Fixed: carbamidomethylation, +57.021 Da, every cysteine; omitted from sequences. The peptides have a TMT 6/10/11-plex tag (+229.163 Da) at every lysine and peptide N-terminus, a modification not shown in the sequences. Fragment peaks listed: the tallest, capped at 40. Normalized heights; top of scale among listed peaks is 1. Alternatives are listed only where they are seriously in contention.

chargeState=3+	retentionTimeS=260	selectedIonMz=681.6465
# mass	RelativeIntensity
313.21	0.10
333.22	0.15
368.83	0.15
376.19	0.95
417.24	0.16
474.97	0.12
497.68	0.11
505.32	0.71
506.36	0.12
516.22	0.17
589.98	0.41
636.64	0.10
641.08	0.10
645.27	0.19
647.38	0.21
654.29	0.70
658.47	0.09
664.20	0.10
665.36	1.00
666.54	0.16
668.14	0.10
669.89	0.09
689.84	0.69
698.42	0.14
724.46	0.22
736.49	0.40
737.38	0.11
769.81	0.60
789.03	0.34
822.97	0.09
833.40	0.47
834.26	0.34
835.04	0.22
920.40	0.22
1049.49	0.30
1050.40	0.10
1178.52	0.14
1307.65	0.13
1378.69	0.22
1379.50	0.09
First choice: N[+0.9840]ESSNASEEEACEK
Probability: 75%
Other possibilities: NESSN[+0.9840]ASEEEACEK (prob. 20%)
The site of the modification is ambiguous.
Protein match: Ran-binding protein 3 (RANBP3, Q9H6Z4); Protein positions: 238-251; Taxon: Homo sapiens; Precursor neutral mass: 2041.918 Da
Fragment matches (best match): 376.19 (y1) | 505.32 (y2) | 665.36 (y3) | 333.22 (y3(2+)) | 736.49 (y4) | 368.83 (y4(2+)) | 497.68 (y6(2+)) | 698.42 (y10(2+)) | 833.40 (b6) | 417.24 (b6(2+)) | 920.40 (b7) | 1049.49 (b8) | 1178.52 (b9) | 589.98 (b9(2+)) | 1307.65 (b10) | 654.29 (b10(2+)) | 1378.69 (b11) | 689.84 (b11(2+)) | 769.81 (b12(2+)) | 647.38 (y3-H2O) | 516.22 (b8-H2O(2+)) | 645.27 (b10-H2O(2+)) | 506.36 (y2 isotope) | 666.54 (y3 isotope) | 737.38 (y4 isotope) | 1050.40 (b8 isotope) | 1379.50 (b11 isotope)

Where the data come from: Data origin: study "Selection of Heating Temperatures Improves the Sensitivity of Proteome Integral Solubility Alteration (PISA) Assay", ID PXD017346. The analysed material came from Homo sapiens. Lysates reduced (TCEP), alkylated (iodoacetamide), SP3 on-bead Lys-C/trypsin digestion, TMT labelling, pooling, high-pH reversed-phase fractionation into 24 fractions; LC-MS/MS with FAIMS on Orbitrap Fusion. Sample details: material: cell line lysate. Enzyme used for proteolysis: trypsin. Acquisition details: instrument Orbitrap Fusion, fragmentation CID. Fragments were measured at unit resolution, so match them within 0.5 m/z.